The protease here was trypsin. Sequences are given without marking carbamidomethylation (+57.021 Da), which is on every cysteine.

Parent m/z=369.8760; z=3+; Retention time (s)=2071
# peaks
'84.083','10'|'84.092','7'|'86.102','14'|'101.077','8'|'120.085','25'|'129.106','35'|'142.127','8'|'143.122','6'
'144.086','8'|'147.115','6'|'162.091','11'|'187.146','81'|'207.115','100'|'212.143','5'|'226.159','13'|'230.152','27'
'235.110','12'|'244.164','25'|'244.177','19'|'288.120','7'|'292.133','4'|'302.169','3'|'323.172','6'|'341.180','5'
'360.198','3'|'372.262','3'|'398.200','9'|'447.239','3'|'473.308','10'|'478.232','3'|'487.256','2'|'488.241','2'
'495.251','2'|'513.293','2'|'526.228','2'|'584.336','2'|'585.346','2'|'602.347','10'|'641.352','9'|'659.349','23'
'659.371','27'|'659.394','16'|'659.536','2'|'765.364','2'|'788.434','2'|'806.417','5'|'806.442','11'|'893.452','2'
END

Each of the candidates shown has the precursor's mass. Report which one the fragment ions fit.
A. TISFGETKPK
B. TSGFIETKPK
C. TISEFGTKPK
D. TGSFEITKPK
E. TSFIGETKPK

Option: A; peptide: TISFGETKPK.

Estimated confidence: 99%
Peaks accounted for: 187.146 is a2, 659.371 is y6, 244.164 is y2, 806.442 is y7, 473.308 is y4, 602.347 is y5, 641.352 is y6-H2O, 288.120 is internal-GET, 147.115 is y1, 302.169 is b3, 447.239 is y8++, 372.262 is y3, 788.434 is y7-H2O, 488.241 is b5-H2O, 584.336 is y5-H2O